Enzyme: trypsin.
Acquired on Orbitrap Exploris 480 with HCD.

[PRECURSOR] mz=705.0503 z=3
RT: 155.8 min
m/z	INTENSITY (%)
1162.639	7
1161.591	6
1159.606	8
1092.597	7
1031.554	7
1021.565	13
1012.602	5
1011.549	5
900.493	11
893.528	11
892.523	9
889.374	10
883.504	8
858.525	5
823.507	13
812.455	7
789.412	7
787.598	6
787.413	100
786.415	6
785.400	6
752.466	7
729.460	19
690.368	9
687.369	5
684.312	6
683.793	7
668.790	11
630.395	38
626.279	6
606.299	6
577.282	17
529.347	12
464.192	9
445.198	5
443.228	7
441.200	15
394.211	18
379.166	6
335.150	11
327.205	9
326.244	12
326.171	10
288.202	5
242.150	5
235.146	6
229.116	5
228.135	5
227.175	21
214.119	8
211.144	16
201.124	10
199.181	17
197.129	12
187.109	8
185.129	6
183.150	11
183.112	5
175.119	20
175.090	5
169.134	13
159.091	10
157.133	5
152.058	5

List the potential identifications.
{"ILVLGAGGAAMGAMLPLIEC(+57.02)R": 0.99}

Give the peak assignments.
175.12 y1, 183.15 internal LP-CO, 199.18 a2, 211.14 internal LP, 227.18 b2, 242.15 internal LGA, 326.24 b3, 335.15 y2, 394.21 y6++, 464.19 y3, 577.28 y4, 690.37 y5, 752.47 b9, 787.41 y6, 823.51 b10, 900.49 y7, 1031.55 y8, 1159.61 y10

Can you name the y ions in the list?
y1, y2, y3, y4, y5, y6, y7, y8 and y10.

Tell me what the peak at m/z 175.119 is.
The m/z 175.119 peak is y1, meaning the last residue (R), charge 1+.

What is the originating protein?
Shikimate dehydrogenase (NADP(+)) (aroE, Q1LIV0), residues 139 to 159.